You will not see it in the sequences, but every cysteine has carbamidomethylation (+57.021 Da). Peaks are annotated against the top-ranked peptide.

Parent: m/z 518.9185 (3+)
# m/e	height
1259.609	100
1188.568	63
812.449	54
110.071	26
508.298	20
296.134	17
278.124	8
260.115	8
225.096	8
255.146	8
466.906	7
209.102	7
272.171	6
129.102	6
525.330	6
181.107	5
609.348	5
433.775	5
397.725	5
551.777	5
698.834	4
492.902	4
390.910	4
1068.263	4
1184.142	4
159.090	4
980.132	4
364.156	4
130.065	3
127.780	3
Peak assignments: y2 (272.171), y6 (812.449), y10 (1188.568), y11 (1259.609), y12 2+ (698.834), b3 (296.134), y2-NH3 (255.146), y4-NH3 (508.298), y5-NH3 (609.348), y6-H2O 2+ (397.725), b3-H2O (278.124), internal HA-CO (181.107), internal HA (209.102), internal SH (225.096), imm H (110.071), imm W (159.090)
Putative peptide: ASHASSSDWTPRPR
Assignment confidence: 0.90
Calculated mass: 1553.7335 Da; Matched intensity: 84%; Cleavages seen: 5 of 13; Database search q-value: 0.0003; Order taken from the database: A1-S2, S5-D8, W9-R12, P13-R14

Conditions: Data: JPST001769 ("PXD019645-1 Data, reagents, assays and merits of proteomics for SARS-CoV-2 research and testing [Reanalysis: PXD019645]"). Digestion of the proteins employed trypsin. Instrument = Orbitrap Fusion Lumos.